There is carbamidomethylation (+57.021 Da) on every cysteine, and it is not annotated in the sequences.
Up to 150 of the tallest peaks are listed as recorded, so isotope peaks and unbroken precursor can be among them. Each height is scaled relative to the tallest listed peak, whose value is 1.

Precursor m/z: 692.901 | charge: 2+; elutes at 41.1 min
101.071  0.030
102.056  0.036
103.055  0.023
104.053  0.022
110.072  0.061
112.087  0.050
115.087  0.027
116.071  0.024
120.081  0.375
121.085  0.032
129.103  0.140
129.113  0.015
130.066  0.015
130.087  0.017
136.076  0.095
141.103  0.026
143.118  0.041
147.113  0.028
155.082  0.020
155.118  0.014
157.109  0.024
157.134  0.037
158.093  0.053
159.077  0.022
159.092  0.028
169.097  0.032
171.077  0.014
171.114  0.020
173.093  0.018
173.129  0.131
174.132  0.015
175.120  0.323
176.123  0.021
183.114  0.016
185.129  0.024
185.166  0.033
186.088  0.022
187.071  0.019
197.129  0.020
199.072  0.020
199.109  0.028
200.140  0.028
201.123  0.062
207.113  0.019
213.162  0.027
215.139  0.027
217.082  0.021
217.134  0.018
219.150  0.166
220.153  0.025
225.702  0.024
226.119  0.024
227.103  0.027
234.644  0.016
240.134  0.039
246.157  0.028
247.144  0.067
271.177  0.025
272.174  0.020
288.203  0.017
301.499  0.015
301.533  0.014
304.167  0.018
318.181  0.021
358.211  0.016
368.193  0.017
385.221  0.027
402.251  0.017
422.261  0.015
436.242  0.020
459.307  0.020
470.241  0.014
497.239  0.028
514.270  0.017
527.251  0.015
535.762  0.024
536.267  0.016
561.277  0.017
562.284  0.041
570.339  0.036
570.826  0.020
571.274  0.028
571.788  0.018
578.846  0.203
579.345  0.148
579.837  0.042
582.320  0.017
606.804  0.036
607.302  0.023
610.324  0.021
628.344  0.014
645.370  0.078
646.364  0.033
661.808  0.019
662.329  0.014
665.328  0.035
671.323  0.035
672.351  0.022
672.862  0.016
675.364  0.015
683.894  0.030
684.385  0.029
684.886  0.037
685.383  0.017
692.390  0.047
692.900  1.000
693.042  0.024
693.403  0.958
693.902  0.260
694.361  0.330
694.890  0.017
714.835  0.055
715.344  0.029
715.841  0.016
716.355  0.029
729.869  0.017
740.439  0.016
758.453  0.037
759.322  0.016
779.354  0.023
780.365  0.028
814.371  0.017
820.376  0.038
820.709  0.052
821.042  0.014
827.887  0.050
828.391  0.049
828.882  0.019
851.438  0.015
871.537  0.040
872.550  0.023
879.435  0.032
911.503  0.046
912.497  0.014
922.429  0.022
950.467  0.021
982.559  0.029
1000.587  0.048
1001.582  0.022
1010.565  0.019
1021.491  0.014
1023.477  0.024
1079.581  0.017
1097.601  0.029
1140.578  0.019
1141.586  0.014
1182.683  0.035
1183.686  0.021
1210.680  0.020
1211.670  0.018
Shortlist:
  LDRELIGNVSLR: secure
Modifications: none | Chemical formula: C59H105N19O19 | Explained intensity: 51% | Bond coverage: 9 of 11 | Taxon: Streptomyces peucetius | Order not fixed by the main ion series: L1-D2, G7-N8
Peak assignments: 102.06 is immonium E | 112.09 is immonium R-NH3 | 129.11 is immonium R | 157.11 is y1-H2O | 158.09 is y1-NH3 | 175.12 is y1 | 176.12 is y1 M+1 | 201.12 is a2 | 271.18 is y2-NH3 | 288.20 is y2 | 358.21 is y3-NH3 | 368.19 is b3-NH3 | 385.22 is b3 | 497.24 is b4-NH3 | 514.27 is b4 | 570.34 is y5-H2O | 578.85 is y10++ | 579.35 is y10++ M+1 | 610.32 is b5-NH3 | 628.34 is y6-NH3 | 645.37 is y6 | 683.89 is precursor-H2O++ | 684.39 is precursor-NH3++ | 684.89 is precursor-NH3++ M+1 | 685.38 is precursor-NH3++ M+2 | 692.90 is precursor++ | 693.40 is precursor++ M+1 | 693.90 is precursor++ M+2 | 740.44 is b6 | 758.45 is y7 | 871.54 is y8 | 911.50 is b8 | 1000.59 is y9 | 1001.58 is y9 M+1 | 1010.57 is b9 | 1079.58 is b10-H2O | 1097.60 is b10 | 1182.68 is a11 | 1183.69 is a11 M+1 | 1210.68 is b11

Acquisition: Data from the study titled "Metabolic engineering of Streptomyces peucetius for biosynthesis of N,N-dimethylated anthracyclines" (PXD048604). The biological material was derived from Streptomyces peucetius subsp. caesius. Protease used: trypsin. These are HCD spectra acquired on Q Exactive HF.